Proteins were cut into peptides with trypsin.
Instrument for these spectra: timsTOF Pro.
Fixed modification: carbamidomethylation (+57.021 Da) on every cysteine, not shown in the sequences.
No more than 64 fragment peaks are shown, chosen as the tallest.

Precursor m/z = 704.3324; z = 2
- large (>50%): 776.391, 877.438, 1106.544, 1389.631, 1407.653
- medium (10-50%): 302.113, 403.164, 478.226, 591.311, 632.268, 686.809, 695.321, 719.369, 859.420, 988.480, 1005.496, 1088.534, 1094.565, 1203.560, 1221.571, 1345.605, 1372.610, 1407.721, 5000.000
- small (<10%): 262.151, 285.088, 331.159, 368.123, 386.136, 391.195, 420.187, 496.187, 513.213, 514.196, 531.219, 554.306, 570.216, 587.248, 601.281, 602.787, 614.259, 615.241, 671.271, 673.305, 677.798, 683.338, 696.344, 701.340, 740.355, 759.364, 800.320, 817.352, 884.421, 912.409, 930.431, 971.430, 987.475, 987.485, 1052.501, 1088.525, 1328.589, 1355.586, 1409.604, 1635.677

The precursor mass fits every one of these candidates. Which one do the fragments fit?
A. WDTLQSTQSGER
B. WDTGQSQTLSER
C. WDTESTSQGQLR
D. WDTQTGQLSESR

D, i.e. WDTQTGQLSESR. Matched b and y ions stand at 5 for A, 6 for B, 5 for C and 16 for D.

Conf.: firm
Fragment assignments:
877.438: y8
1407.653: precursor
776.391: y7
1106.544: y10
695.321: precursor-18^2
1005.496: y9
478.226: y4
591.311: y5
1088.534: y10-18
1221.571: y11
302.113: b2
403.164: b3
719.369: y6
632.268: b5
1203.560: y11-18
859.420: y8-18
514.196: b4-17
531.219: b4
262.151: y2
391.195: y3
615.241: b5-17
513.213: b4-18
614.259: b5-18
930.431: b8
800.320: b7-17
759.364: y7-17
987.485: y9-18
331.159: internal TQT
817.352: b7